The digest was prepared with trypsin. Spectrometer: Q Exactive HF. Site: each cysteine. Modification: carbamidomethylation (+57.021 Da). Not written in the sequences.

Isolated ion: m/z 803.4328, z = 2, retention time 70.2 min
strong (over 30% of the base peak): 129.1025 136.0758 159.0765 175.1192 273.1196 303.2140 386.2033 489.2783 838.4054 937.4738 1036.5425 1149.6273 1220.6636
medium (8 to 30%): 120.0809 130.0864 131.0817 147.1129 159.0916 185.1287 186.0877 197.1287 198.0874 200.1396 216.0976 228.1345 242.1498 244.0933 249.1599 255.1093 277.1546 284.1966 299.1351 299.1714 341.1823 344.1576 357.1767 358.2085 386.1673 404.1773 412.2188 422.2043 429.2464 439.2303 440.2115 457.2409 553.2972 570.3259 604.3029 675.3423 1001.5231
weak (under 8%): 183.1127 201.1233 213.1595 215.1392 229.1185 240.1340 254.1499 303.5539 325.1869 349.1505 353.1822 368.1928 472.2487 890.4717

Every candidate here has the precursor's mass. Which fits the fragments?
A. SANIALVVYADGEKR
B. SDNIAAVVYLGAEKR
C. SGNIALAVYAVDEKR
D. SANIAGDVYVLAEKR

A
Matched b and y ions: 15 for A, 2 for B, 2 for C and 8 for D.

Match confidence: confident, 99%
Peak labels: a2 at 131.0817, immonium Y at 136.0758, b2 at 159.0765, y1 at 175.1192, int. IA at 185.1287, int. AN at 186.0877, int. NI-CO at 200.1396, int. LV at 213.1595, int. NI at 228.1345, int. ADG at 244.0933, b3-H2O at 255.1093, b3 at 273.1196, int. ALV at 284.1966, int. ANI at 299.1714, y2 at 303.2140, a4 at 358.2085, b4-H2O at 368.1928, b4 at 386.2033, a5 at 429.2464, b5-H2O at 439.2303, b5-NH3 at 440.2115, b5 at 457.2409, y4-NH3 at 472.2487, y4 at 489.2783, b6-NH3 at 553.2972, b6 at 570.3259, y5 at 604.3029, y6 at 675.3423, y7 at 838.4054, y8 at 937.4738, y9 at 1036.5425, y10 at 1149.6273, y11 at 1220.6636